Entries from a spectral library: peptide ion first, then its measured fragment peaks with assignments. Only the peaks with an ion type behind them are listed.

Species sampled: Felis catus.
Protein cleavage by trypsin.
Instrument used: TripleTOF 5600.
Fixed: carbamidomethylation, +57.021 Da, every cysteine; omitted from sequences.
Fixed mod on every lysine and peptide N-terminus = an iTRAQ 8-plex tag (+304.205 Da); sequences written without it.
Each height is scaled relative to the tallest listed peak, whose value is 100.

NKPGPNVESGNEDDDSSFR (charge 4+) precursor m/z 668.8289
175.1181	45	y1
184.1074	14	internal-PN-28
212.1041	38	internal-PN
305.1601	26	y2-17
305.2136	38	cleaved tag
322.1857	16	y2
366.1769	31	internal-PGPN
419.2488	82	b1
496.2476	100	y4
503.3263	19	b4^2
608.8594	55	b6^2
611.2896	90	y5
726.3043	61	y6
823.3374	18	y7-18
851.5504	96	b2
970.3821	51	y8
1067.3799	15	y9-17
1124.4274	16	y10-17
1228.4833	22	y11
1315.8124	18	b7
1340.4800	15	y12-17
Confidence: 99%

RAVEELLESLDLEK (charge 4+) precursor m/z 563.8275
305.2131	10	cleaved tag
316.2187	7	b3^2
330.1677	9	internal-LES
380.7357	10	b4^2
451.3146	55	y1
461.3144	8	b1
580.3521	20	y2
614.3852	9	b3-17
631.4254	7	b3
743.4437	7	b4-17
760.4742	11	b4
780.4352	9	b11^2
808.4616	8	y4
861.5163	29	a5
889.5088	100	b5
974.5917	12	a6
1002.5892	44	b6
1115.6807	27	b7
1244.7015	32	b8
1313.7307	15	b9-18
1331.7422	10	b9
Confidence: 99%

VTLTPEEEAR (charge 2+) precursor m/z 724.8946
158.0965	6	y1-17
175.1194	13	y1
246.1547	21	y2
375.2021	8	y3
376.2869	7	a1
404.2740	52	b1
487.3117	6	b2-18
504.2354	8	y4
505.3415	6	b2
600.4106	5	b3-18
618.4199	9	b3
701.4649	6	b4-18
713.3006	5	y6-17
715.8856	6	prec-18^2
719.4629	11	b4
730.3450	23	y6
813.3739	5	y7-18
831.4056	17	y7
944.4750	10	y8
1027.5199	8	y9-18
1045.5333	100	y9
1203.6532	7	b8
Confidence: 99%